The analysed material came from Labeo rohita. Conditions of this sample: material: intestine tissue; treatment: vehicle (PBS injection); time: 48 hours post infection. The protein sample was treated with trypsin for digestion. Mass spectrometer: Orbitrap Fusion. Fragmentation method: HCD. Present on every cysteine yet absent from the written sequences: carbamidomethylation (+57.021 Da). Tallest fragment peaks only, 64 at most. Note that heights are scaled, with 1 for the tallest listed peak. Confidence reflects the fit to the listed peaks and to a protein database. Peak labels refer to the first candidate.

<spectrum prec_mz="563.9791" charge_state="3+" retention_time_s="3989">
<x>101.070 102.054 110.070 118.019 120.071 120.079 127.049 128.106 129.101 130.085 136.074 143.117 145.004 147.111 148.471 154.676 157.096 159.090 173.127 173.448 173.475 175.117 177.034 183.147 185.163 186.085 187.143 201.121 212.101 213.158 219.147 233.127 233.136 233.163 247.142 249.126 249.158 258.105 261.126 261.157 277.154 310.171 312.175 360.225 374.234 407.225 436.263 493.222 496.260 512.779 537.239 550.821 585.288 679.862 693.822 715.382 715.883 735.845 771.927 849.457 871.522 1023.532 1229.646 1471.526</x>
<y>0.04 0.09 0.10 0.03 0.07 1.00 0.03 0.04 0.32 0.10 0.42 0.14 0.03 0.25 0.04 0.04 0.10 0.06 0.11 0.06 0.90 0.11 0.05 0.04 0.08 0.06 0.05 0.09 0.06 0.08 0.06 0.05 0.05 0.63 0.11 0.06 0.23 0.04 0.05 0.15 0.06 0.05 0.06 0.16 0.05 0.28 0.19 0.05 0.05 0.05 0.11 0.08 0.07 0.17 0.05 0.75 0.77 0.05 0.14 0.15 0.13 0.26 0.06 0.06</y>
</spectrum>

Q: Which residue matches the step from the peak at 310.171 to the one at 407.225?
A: Subtraction gives 97.054, which matches the residue mass of proline (P) (97.053).

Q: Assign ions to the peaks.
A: 147.111 (y(1) +K); 310.171 (y(2) +Y); 407.225 (y(3) +P); 550.821 (y(9)++); 679.862 (y(11)++ +EE); 715.382 (y(12)++ +A); 771.927 (y(13)++ +L); 261.157 (b(2) +FL); 129.101 (y(1)-H2O); 130.085 (y(1)-NH3); 233.163 (a(2)); 185.163 (int(VL-CO)); 213.158 (int(VL)); 102.054 (Imm-E); 120.079 (Imm-F); 136.074 (Imm-Y); 715.883 (y(12)++ 13C)

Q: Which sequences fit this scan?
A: FLAEEVRPVLEPYK
Confidence in the match: 0.99